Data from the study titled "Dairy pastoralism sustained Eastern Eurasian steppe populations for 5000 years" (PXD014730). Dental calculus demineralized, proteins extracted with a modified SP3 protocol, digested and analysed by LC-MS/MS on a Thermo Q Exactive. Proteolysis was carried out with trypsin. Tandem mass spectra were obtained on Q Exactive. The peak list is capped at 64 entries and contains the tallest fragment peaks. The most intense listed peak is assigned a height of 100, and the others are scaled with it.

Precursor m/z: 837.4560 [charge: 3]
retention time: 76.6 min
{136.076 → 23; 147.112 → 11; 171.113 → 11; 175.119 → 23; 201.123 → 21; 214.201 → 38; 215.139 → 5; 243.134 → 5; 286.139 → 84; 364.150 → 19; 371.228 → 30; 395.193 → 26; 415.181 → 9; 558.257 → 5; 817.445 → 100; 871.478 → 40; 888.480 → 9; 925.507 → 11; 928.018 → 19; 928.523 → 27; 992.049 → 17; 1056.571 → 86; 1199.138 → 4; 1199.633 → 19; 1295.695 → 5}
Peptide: IGDIEQLTIISRDPAAPPAEYIK
Conf.: 0.90
Chemical formula: C113H184N28O36; Calculated monoisotopic mass: 2509.3428 Da; Error: +1.3 ppm; Share of listed intensity explained: 81%; Backbone bonds with an ion: 10 of 22; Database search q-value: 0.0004; Measured neutral mass: 2509.346 Da
Matched peaks: [(136.076, "imm Y"), (147.112, "y1"), (171.113, "b2"), (201.123, "internal-IS"), (215.139, "internal-LT"), (243.134, "internal-IE"), (286.139, "b3"), (364.150, "internal-AEY"), (395.193, "internal-PPAE"), (415.181, "internal-GDIE"), (558.257, "internal-PPAEY"), (817.445, "y7"), (871.478, "y16++"), (888.480, "y8"), (928.018, "y17++"), (928.523, "y17++ 13C"), (992.049, "y18++"), (1056.571, "y10"), (1199.138, "y22++")]